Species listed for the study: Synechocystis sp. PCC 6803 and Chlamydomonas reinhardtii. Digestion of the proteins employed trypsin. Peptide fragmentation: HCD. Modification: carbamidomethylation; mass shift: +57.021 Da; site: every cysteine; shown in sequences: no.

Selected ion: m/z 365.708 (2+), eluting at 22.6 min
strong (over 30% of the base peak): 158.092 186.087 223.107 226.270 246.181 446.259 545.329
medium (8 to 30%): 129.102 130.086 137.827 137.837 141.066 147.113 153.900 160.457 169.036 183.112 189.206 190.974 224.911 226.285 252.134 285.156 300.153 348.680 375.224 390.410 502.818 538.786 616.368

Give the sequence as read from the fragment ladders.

Neutral precursor mass: 729.401 Da, from m/z 365.708 at charge 2+.

Starting from water plus a proton (19.018), the y series reads from the C-terminus:
y1 147.113: +128.095 = K
y2 246.181: +99.068 = V
y3 375.224: +129.043 = E
y4 446.259: +71.035 = A
y5 545.329: +99.070 = V
y6 616.368: +71.039 = A
Remainder from the last y ion to MH+: 114.04 = N

Start at 1.007 (a proton) and follow the b series from the N-terminus:
b2 186.087: +185.080 = possibly A + N, or G + Q
b3 285.156: +99.069 = V

The matched peptide reads NAVAEVK and has a calculated mass of 729.402 Da.

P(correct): 0.99
Identified fragments:
147.11  y1
246.18  y2
375.22  y3
446.26  y4
545.33  y5
616.37  y6
186.09  b2
285.16  b3
129.10  y1-18
130.09  y1-17
158.09  a2
300.15  internal-VAE